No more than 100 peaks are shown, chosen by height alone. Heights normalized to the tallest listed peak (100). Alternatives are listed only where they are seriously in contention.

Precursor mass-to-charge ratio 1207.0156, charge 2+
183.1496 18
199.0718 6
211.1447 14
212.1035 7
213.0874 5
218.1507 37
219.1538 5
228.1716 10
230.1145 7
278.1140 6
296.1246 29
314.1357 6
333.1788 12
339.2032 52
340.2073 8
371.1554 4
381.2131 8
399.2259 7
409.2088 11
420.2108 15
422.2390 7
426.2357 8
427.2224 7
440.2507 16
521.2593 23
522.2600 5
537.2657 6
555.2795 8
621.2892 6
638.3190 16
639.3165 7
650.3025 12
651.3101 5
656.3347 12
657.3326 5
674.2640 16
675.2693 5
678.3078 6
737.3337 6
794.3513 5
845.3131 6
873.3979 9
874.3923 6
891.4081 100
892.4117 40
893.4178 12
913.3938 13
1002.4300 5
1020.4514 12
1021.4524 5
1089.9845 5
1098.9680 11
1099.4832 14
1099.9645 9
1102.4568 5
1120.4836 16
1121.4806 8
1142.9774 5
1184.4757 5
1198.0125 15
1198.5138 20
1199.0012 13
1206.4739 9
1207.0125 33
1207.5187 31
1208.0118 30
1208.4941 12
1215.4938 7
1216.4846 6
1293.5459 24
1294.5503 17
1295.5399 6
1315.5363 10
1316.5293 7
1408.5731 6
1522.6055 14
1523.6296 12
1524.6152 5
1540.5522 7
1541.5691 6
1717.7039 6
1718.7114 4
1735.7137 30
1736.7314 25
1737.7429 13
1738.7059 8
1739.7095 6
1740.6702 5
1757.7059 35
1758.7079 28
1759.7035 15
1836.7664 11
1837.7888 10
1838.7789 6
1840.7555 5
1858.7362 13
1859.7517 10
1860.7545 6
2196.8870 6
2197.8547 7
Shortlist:
#1 ESPLQTPTEDGSEEPGSETSDAK + a sodium ion in place of a proton (+21.982 Da) (site open) (confidence 90%)
From protein: Microtubule-associated protein tau (MAPT, P10636)
Species: Homo sapiens
Identified fragments:
int(PL-CO)	183.15
b2-H2O	199.07
int(PL)	211.14
int(QT-H2O)	212.10
y2	218.15
y2 isotope	219.15
int(QT)	230.11
b3-H2O	296.12
b3	314.14
y3	333.18
int(PLQ)	339.20
int(PLQ) isotope	340.21
int(EPGS)	371.16
a4	399.23
b4-H2O	409.21
y4	420.21
int(SPLQ)	426.24
b4	427.22
int(PLQT)	440.25
y5	521.26
y5 isotope	522.26
b5-H2O	537.27
b5	555.28
b6-H2O	638.32
b6-H2O isotope	639.32
y6	650.30
y6 isotope	651.31
b6	656.33
b6 isotope	657.33
y7	737.33
y8	794.35
y9-H2O	873.40
y9	891.41
y9 isotope	892.41
y9 2nd isotope	893.42
y10-H2O	1002.43
y10	1020.45
y10 isotope	1021.45
y21-H2O 2+	1089.98
y21 2+	1098.97
b10-H2O	1102.46
b10	1120.48
b10 isotope	1121.48
precursor-H2O 2+	1198.01
precursor-H2O 2+ isotope	1198.51
precursor 2+	1207.01
precursor 2+ isotope	1207.52
precursor 2+ 2nd isotope	1208.01
y13	1293.55
y13 isotope	1294.55
y14	1408.57
b14	1522.61
y17-NH3	1740.67
y17	1757.71
y17 isotope	1758.71
y17 2nd isotope	1759.70
y18-H2O	1840.76
y18	1858.74
y18 isotope	1859.75
y18 2nd isotope	1860.75

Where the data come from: organism=Homo sapiens. Sample details: material: postmortem brain; clinical group: dementia with Lewy bodies; treatment: pull-down with T18 anti-misfolded tau antibody. The peptides come from proteins digested with trypsin. Instrument used: Q Exactive. Fragmentation used: HCD.